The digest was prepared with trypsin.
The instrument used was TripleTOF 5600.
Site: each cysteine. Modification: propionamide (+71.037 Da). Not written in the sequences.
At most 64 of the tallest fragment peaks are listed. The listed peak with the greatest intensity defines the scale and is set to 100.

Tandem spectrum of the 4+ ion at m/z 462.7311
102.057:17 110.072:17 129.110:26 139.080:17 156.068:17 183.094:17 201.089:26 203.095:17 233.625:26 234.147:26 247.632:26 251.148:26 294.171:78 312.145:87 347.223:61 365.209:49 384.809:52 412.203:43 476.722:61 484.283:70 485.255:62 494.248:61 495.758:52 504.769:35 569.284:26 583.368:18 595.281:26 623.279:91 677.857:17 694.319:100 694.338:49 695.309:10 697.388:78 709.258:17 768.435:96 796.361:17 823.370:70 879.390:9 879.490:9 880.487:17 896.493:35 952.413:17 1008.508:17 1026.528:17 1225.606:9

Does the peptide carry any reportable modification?
No modifications to list.

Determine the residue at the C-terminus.
Lysine (K).

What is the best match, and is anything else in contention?
RHAEEAEEQANVHLSK (prob. 0.99)

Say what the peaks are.
  234.147 y2
  347.223 y3
  484.283 y4
  583.368 y5
  697.388 y6
  768.435 y7
  896.493 y8
  1225.606 y11
  294.171 b2
  365.209 b3
  494.248 b4
  623.279 b5
  312.145 b5++
  694.319 b6
  823.370 b7
  952.413 b8
  1008.508 y9-NH3
  504.769 y9-NH3++
  569.284 y10-NH3++
  251.148 internal HL
  110.072 imm(H)